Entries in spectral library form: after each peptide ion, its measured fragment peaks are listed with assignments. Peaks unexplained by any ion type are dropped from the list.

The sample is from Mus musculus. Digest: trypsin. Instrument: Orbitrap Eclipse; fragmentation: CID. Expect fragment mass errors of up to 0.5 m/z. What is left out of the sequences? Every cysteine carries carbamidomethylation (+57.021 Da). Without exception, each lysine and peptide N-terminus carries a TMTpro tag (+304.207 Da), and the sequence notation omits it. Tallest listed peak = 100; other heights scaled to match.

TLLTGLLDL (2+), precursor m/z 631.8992
360.2	45	y3+
406.4	10	b1+
501.4	14	b2-H2O+
519.2	23	b2+
530.3	29	y5+
623.0	51	precursor-H2O++
733.4	30	b4+
790.5	49	b5+
903.5	100	b6+
1016.7	31	b7+
Reliability: confident